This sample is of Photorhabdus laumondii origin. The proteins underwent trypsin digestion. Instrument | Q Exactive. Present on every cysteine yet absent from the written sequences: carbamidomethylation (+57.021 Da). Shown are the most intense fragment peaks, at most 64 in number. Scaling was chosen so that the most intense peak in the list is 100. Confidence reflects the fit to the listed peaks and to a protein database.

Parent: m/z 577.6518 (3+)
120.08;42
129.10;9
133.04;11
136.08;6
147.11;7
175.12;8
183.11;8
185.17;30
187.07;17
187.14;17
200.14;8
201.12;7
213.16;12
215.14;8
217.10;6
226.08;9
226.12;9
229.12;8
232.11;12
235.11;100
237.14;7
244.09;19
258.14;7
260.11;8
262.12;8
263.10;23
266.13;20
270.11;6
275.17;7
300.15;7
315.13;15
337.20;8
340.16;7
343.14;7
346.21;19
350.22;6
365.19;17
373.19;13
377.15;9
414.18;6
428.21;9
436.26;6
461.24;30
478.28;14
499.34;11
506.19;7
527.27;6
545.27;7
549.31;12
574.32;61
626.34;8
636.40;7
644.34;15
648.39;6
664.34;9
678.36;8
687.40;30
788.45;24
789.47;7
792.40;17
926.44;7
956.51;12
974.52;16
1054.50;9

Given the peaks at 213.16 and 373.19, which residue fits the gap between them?
The step is 160.03; cysteine (C) with carbamidomethylation has residue mass 160.03 and matches it.

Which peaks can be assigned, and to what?
574.32: y5
461.24: y4
687.40: y6
185.17: a2
788.45: y7
346.21: y3
974.52: y9
315.13: int. DAQ
644.34: b6
373.19: b3
213.16: b2
956.51: y9-18
133.04: immonium C(cam)
428.21: int. IDAQ
129.10: y1-18
626.34: b6-18
300.15: int. LGE
147.11: y1
275.17: y2
258.14: y2-17

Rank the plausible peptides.
VLCVTALGETIIDAQK
Est. probability: 0.99
Next best: n/a

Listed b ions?
b2, b3 and b6.